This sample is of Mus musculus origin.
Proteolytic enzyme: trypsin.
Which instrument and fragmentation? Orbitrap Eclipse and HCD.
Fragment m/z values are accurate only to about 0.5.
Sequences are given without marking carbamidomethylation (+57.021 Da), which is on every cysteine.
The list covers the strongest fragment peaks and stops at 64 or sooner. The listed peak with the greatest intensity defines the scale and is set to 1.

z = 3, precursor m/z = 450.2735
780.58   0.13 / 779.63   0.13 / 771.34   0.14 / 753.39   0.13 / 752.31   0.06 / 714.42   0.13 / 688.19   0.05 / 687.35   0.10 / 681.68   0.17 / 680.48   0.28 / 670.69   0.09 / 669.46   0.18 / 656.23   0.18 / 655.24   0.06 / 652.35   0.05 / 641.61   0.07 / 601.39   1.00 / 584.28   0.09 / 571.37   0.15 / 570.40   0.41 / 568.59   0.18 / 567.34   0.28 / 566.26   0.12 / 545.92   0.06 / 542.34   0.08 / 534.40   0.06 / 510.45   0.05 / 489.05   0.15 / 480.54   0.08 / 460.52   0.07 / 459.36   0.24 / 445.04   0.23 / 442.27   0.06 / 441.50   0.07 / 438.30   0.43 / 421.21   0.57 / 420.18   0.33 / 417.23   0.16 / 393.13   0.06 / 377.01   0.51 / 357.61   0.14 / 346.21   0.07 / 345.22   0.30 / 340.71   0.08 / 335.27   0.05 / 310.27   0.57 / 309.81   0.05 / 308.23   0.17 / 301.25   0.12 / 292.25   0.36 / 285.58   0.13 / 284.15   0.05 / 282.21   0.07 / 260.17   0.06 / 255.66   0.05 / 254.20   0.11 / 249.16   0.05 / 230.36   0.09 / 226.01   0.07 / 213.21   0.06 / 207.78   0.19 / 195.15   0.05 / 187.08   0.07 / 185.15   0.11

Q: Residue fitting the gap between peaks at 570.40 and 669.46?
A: The observed gap, 99.06, agrees with the residue mass of valine (V), 99.07.

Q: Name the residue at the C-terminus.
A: It is lysine (K).

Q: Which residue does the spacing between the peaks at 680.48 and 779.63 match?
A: The match is valine (V): gap 99.15, residue mass 99.07.

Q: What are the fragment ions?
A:
255.66 → y4^2
260.17 → y2
335.27 → b6^2
340.71 → y6^2
345.22 → b3
420.18 → b8^2
489.05 → b9^2
510.45 → y4
542.34 → a5
567.34 → y5
570.40 → b5
571.37 → b5 iso1
652.35 → b6-17
669.46 → b6
680.48 → y6
779.63 → y7

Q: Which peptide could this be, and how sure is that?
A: RTSPQVLGHILK
Assignment confidence: 99%

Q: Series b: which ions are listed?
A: b3, b5, b6, b8 and b9.

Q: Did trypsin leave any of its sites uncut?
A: 1 in total, after R1.

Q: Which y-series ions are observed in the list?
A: y2, y4, y5, y6 and y7.

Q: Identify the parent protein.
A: FMR1-interacting protein NUFIP2 (Nufip2, Q5F2E7), residues 568 to 579.